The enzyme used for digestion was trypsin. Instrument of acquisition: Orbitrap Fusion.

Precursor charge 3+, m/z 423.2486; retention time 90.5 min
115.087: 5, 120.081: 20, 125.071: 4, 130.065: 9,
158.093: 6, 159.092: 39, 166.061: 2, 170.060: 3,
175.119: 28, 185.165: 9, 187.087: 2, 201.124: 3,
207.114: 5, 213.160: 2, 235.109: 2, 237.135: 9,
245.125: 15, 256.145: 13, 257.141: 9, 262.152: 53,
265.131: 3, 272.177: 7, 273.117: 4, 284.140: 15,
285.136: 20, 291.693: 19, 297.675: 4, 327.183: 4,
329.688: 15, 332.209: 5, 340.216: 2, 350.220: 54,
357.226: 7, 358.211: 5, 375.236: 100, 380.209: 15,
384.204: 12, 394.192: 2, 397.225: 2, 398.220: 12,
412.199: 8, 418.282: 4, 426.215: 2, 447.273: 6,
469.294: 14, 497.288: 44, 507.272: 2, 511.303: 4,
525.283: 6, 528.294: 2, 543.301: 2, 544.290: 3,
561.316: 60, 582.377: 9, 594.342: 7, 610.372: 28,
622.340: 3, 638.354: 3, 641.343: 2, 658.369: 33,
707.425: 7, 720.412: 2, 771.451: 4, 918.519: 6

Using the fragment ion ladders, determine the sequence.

Neutral precursor mass: 1266.724 Da, from m/z 423.2486 at charge 3+.

y ions: C-terminus first, starting mass water plus a proton (19.018):
y1 175.119: +156.101 = R
y2 262.152: +87.033 = S
y3 375.236: +113.084 = L/I
y4 561.316: +186.080 = W
y5 658.369: +97.053 = P
y6 771.451: +113.082 = L/I
y7 918.519: +147.068 = F
End of the y ladder to MH+: 349.21 = a gap (residues unknown)

b ions, from the N-terminus, starting at a proton (1.007):
b2 213.160: +212.153 = perhaps L/I + V (order unknown)
b3 350.220: +137.060 = H
b4 497.288: +147.068 = F
b5 610.372: +113.084 = L/I
b6 707.425: +97.053 = P

The steps fix [212.153 Da]HFLPWLSR, where a mass stands for residues that they leave open. Read L as L or I.

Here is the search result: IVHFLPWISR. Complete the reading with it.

212.153 = IV (calculated 212.152)
Total: 1266.724 Da calculated, 1266.724 Da from the precursor.

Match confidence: near certain
Annotation: immonium F = 120.081, y1-NH3+ = 158.093, immonium W = 159.092, y1+ = 175.119, a2+ = 185.165, IS internal = 201.124, b2+ = 213.160, VH internal = 237.135, y2-NH3+ = 245.125, PW-CO internal = 256.145, HF-CO internal = 257.141, y2+ = 262.152, PW internal = 284.140, HF internal = 285.136, y5++ = 329.688, b3-H2O+ = 332.209, b3+ = 350.220, y3-H2O+ = 357.226, y3-NH3+ = 358.211, y3+ = 375.236, VHF internal = 384.204, LPW internal = 397.225, HFL internal = 398.220, a4+ = 469.294, b4+ = 497.288, y8++ = 528.294, y4-H2O+ = 543.301, y4-NH3+ = 544.290, y4+ = 561.316, a5+ = 582.377, b5+ = 610.372, y5-NH3+ = 641.343, y5+ = 658.369, b6+ = 707.425, y6+ = 771.451, y7+ = 918.519